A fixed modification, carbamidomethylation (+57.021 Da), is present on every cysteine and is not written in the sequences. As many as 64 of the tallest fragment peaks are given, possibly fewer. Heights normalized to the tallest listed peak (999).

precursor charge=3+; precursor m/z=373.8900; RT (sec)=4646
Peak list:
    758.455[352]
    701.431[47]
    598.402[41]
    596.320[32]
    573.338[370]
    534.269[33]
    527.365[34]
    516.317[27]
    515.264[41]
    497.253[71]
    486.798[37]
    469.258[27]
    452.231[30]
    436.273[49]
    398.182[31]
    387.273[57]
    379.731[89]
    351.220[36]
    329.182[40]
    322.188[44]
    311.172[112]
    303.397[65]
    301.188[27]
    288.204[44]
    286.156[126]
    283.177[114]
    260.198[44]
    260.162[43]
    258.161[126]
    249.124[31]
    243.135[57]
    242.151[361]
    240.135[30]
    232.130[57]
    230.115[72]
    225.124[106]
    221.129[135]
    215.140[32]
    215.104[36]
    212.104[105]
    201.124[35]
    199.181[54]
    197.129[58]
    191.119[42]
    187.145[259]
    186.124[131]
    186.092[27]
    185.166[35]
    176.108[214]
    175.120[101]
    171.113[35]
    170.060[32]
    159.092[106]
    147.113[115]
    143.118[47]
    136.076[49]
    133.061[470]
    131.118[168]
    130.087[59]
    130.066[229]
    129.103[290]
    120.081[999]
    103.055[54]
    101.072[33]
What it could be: {"FTIGKGEVIR": "high, 99%"}
Formula: C51H86N14O14
Error: +3.0 ppm
Share of listed intensity explained: 35%
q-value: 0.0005
Precursor neutral mass: 1118.648 Da
Order not shown by the fragments: none
Interpreted peaks: 175.120 [y(1)]; 288.204 [y(2)]; 387.273 [y(3)]; 516.317 [y(4)]; 573.338 [y(5)]; 701.431 [y(6)]; 351.220 [y(6)++]; 758.455 [y(7)]; 379.731 [y(7)++]; 436.273 [y(8)++]; 486.798 [y(9)++]; 249.124 [b(2)]; 221.129 [a(2)]; 120.081 [immonium F]

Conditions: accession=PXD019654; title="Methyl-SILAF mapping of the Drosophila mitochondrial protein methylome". Material from Drosophila melanogaster was analysed. The peptides result from digestion with trypsin. Peptide fragmentation: HCD.